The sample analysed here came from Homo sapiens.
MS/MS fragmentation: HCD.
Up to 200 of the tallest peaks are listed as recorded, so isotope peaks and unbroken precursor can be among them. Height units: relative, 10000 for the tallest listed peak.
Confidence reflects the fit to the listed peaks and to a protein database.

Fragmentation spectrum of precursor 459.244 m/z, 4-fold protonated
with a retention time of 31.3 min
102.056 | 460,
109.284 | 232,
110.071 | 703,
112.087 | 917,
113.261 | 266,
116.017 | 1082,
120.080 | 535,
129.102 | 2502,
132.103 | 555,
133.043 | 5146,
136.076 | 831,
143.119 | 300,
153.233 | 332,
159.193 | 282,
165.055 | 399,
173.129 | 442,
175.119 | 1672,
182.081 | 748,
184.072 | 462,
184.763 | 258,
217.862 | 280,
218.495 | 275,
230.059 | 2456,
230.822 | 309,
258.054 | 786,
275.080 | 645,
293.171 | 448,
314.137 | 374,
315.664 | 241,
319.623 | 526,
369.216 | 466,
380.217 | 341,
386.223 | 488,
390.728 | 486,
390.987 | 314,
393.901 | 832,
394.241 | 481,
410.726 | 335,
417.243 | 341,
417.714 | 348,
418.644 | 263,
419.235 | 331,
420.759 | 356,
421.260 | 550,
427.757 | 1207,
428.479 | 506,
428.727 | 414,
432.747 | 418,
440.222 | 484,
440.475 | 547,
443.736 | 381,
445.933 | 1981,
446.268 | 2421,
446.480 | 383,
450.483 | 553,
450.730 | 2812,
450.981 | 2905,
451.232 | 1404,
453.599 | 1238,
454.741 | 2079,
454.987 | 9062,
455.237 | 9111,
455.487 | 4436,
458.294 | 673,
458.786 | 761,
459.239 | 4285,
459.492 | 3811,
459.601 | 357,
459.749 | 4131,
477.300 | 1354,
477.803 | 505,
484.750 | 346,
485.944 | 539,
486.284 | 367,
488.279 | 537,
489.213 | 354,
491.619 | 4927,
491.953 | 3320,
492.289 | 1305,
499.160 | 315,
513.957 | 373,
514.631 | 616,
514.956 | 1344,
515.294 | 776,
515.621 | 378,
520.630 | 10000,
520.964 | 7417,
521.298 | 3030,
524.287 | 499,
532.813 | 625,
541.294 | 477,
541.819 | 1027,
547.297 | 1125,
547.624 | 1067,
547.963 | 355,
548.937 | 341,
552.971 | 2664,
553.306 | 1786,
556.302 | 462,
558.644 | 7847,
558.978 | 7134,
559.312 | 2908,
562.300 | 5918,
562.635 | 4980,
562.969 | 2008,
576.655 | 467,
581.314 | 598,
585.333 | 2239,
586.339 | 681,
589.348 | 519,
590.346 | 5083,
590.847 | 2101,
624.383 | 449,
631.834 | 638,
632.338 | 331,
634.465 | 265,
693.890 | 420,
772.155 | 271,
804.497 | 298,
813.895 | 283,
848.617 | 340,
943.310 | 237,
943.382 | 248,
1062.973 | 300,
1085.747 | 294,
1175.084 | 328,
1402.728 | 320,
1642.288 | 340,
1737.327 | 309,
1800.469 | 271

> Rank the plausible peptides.
C[+57.0215]NSHRPELVRPALER (0.99)

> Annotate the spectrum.
imm(E)	102.056
imm(H)	110.071
imm(R-NH3)	112.087
a1+	133.043
y1+	175.119
b2-NH3+	258.054
b2+	275.080
y5++	293.171
b5-NH3++	319.623
y10+++	393.901
y3+	417.243
y14++++	419.235
y7++	420.759
y11+++	445.933
y11+++ M+1	446.268
p-H2O++++	454.741
p-NH3++++	454.987
p-NH3++++ M+1	455.237
p-NH3++++ M+2	455.487
p++++	459.239
p++++ M+1	459.492
y8++	477.300
y8++ M+1	477.803
y4+	488.279
b8-NH3++	489.213
y12+++	491.619
y12+++ M+1	491.953
y12+++ M+2	492.289
y13+++	520.630
y13+++ M+1	520.964
y13+++ M+2	521.298
y9-H2O++	532.813
y9++	541.819
y14+++	558.644
y14+++ M+1	558.978
y14+++ M+2	559.312
y5+	585.333
y5+ M+1	586.339
y10++	590.346
y10++ M+1	590.847